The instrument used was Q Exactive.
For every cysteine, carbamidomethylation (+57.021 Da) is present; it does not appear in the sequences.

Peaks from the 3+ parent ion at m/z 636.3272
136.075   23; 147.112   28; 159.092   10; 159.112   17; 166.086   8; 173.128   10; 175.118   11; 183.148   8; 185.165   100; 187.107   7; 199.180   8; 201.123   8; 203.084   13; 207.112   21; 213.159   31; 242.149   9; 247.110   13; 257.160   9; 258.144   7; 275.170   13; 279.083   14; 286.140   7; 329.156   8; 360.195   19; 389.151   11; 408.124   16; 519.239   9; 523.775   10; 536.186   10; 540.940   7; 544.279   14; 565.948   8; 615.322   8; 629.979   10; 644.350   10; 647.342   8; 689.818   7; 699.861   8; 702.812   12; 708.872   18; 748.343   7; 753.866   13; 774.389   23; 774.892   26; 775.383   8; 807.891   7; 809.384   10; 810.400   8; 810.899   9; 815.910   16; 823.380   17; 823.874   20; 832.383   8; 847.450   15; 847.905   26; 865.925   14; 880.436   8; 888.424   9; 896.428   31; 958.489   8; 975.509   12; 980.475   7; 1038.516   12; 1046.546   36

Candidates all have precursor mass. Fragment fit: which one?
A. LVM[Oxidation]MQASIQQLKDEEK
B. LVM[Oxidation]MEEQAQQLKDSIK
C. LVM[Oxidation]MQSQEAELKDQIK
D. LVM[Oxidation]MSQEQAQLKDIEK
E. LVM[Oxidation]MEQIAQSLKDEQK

E

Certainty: 0.95
Interpreted peaks:
147.112  y1+
173.128  int(SL-CO)
185.165  a2+
201.123  int(SL)
213.159  b2+
242.149  int(QI)
247.110  int(VM[Oxidation])
257.160  y2-H2O+
258.144  y2-NH3+
275.170  y2+
279.083  int(M[Oxidation]M)
360.195  b3+
389.151  int(MEQ)
408.124  int(M[Oxidation]ME)
519.239  y4+
523.775  y9++
536.186  int(M[Oxidation]MEQ)
644.350  y11++
647.342  y5+
699.861  y12-H2O++
708.872  y12++
748.343  b6+
774.389  y13++
774.892  y13++ iso1
775.383  y13++ iso2
807.891  b14-H2O++
815.910  y14-CH4SO++
847.450  y7+
847.905  y14++
958.489  y8-NH3+
975.509  y8+
1046.546  y9+